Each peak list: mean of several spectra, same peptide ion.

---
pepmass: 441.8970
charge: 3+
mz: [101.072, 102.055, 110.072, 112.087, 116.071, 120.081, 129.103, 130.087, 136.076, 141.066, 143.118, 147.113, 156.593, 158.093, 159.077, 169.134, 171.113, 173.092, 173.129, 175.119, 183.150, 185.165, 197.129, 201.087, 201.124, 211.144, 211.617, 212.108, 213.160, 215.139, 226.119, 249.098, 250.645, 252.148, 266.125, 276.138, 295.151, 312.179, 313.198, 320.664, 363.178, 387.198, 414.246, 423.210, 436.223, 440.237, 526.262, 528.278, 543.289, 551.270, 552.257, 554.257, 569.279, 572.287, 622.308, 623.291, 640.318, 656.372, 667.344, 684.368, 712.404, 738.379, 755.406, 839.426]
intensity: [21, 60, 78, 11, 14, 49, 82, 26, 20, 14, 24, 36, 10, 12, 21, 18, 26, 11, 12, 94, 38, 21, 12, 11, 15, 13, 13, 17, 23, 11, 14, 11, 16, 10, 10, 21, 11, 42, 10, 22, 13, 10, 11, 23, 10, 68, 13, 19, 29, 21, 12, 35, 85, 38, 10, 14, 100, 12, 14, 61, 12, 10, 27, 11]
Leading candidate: LR(+43.01)EEIAEQHR
Estimated confidence: 99%
Mods: carbamylation on R2; Calculated mass: 1322.6691 Da; Explained intensity: 58%; Protein's organism: Escherichia coli; Residues whose order the peaks leave open: L1-R2, E3-I5
Ion assignments:
175.119 → y1
312.179 → y2
156.593 → y2++
440.237 → y3
569.279 → y4
640.318 → y5
320.664 → y5++
313.198 → b2
684.368 → b5
755.406 → b6
158.093 → y1-NH3
295.151 → y2-NH3
423.210 → y3-NH3
212.108 → y3-NH3++
551.270 → y4-H2O
552.257 → y4-NH3
276.138 → y4-H2O++
622.308 → y5-H2O
623.291 → y5-NH3
554.257 → b4-NH3
667.344 → b5-NH3
738.379 → b6-NH3
414.246 → a3
656.372 → a5
436.223 → precursor-NH3+++
173.092 → int AE-CO
201.087 → int AE
266.125 → int QH
101.072 → immonium Q
102.055 → immonium E
110.072 → immonium H
112.087 → immonium R-NH3

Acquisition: The material is from Escherichia coli. Frag. method: HCD.